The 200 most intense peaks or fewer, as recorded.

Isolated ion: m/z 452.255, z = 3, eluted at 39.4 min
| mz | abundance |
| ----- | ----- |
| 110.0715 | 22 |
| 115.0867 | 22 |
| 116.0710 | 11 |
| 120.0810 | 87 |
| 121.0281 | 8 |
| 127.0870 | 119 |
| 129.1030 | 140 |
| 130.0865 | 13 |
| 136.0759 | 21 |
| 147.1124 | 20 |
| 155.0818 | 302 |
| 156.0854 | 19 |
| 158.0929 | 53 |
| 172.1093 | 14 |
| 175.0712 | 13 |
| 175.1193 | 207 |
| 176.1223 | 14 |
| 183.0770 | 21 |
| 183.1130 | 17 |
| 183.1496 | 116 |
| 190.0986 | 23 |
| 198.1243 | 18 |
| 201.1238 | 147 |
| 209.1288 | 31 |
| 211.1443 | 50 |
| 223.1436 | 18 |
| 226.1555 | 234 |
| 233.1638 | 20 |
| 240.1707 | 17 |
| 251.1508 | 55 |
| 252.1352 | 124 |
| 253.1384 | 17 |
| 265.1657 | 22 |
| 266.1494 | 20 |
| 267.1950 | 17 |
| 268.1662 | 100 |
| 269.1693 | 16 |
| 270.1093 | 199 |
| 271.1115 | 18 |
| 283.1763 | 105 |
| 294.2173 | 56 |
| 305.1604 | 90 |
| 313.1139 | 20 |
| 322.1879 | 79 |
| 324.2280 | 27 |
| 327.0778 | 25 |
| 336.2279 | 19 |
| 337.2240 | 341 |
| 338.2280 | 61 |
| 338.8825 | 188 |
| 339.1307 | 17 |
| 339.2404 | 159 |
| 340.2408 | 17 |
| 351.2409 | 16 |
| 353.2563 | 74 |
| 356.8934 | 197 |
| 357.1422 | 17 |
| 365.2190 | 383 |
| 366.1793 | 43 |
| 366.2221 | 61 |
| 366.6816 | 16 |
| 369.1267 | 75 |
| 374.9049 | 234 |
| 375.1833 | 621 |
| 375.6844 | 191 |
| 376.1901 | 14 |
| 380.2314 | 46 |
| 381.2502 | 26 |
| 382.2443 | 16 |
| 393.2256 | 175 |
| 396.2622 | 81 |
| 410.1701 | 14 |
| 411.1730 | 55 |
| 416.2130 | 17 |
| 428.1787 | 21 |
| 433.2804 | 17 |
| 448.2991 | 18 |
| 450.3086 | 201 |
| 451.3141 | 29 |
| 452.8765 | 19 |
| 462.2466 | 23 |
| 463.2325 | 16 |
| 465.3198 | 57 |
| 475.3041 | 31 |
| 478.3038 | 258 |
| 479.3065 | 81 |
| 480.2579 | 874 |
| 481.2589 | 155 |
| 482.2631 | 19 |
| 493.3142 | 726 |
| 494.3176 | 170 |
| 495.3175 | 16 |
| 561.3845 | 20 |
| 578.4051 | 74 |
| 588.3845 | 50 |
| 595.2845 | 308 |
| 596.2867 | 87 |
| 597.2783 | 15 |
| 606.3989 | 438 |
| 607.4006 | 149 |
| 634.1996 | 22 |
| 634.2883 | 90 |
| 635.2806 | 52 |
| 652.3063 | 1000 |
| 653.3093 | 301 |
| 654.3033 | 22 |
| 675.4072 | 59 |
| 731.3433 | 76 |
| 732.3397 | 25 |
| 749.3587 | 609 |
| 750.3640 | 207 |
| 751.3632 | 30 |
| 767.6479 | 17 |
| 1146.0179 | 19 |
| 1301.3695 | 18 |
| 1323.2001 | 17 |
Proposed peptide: KPGPLLPGDSAFR (0.99)
Modified residues: none
Intensity explained: 76%
Protein: DNA polymerase subunit gamma-2 (POLG2, Q9UHN1)
Position in protein: 134-146
Protein's organism: Homo sapiens
Precursor neutral mass: 1353.743 Da
Residues whose order the peaks leave open: K1-P2
Fragment matches:
y(6): 652.3063
y(4): 480.2579
b(5): 493.3142
y(7)++: 375.1833
y(7): 749.3587
b(6): 606.3989
PGPL internal: 365.2190
y(5): 595.2845
PG internal: 155.0818
y(6) iso1: 653.3093
PGPLL internal: 478.3038
b(2): 226.1555
y(7) iso1: 750.3640
y(1): 175.1193
PGD internal: 270.1093
y(7)++ iso1: 375.6844
y(3): 393.2256
b(5) iso1: 494.3176
y(4) iso1: 481.2589
b(6) iso1: 607.4006
PGP internal: 252.1352
PG-CO internal: 127.0870
PL-CO internal: 183.1496
b(3): 283.1763
GPL internal: 268.1662
y(2)-NH3: 305.1604
F immonium: 120.0810
y(5) iso1: 596.2867
PGPLL internal iso1: 479.3065
y(2): 322.1879
y(7)-H2O: 731.3433
a(6): 578.4051
PGPL internal iso1: 366.2221
a(5): 465.3198
y(1)-NH3: 158.0929
y(6)-NH3: 635.2806
b(6)-H2O: 588.3845
PL internal: 211.1443
b(4): 380.2314
y(7)-H2O++: 366.1793
b(5)-H2O: 475.3041
b(2)-NH3: 209.1288
y(7) iso2: 751.3632
PLL internal: 324.2280
GPLL internal: 381.2502
y(4)-H2O: 462.2466
b(3)-H2O: 265.1657
PGDSA internal: 428.1787
b(3)-NH3: 266.1494
y(4) iso2: 482.2631
PG internal iso1: 156.0854
PGD internal iso1: 271.1115
PGP internal iso1: 253.1384
PGDS internal: 357.1422
b(5) iso2: 495.3175
y(7)-H2O++ iso1: 366.6816
y(4)-NH3: 463.2325
GPL internal iso1: 269.1693
y(1) iso1: 176.1223

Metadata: Derived from Homo sapiens. For these spectra the fragmentation method was HCD.